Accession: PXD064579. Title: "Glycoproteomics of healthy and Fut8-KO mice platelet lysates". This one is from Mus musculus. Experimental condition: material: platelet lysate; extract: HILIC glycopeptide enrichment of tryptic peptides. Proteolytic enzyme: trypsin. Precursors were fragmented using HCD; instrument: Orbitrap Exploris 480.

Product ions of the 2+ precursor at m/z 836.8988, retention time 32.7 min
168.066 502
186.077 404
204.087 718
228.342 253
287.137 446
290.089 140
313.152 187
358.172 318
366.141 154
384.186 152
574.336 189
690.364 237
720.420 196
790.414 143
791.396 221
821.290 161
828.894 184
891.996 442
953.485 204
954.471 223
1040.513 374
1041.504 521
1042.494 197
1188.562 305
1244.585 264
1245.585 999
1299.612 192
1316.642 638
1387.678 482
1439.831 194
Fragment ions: y5 at 574.336, y7 at 790.414, y8 at 953.485, y9 at 1040.513, y11 at 1244.585, b3 at 287.137, b4 at 358.172
Likeliest peptide: TGQAAGFSYTDANKNK
Confidence: 90%
Chemical formula: C71H109N21O26
Calculated monoisotopic mass: 1671.7853 Da
Bonds covered: 7 of 15
Protein: Cytochrome c, somatic (Cycs, P62897)
Order taken from the database: T1-Q3, G6-F7, T10-D11, A12-K16